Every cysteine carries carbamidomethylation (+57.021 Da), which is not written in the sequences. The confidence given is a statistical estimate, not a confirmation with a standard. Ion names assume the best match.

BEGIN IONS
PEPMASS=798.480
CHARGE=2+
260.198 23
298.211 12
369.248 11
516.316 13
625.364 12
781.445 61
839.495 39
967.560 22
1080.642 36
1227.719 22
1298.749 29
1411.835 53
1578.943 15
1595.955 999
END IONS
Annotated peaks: {"precursor": 1595.955, "y11": 1411.835, "y6": 839.495, "y8": 1080.642, "y10": 1298.749, "y2": 260.198, "y7": 967.560, "y9": 1227.719, "b5": 516.316, "y5": 625.364, "b3": 298.211, "b4": 369.248}
Peptide call: AILAFLQK(+86.04)HLDLK [90%]
Modifications: hydroxyisobutyrylation on K8; Monoisotopic mass: 1594.9447 Da; Explained intensity: 94%; Cleavages seen: 8 of 12; Precursor neutral mass: 1594.945 Da; Residues whose order the peaks leave open: A1-I2, H9-D11, L12-K13

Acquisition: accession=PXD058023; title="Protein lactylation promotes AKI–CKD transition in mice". The biological source of the sample is Mus musculus. The sample: material: kidney. Digestion enzyme: trypsin. Acquisition instrument: timsTOF Pro. Charge deconvolution was applied to those fragments whose charge was readable.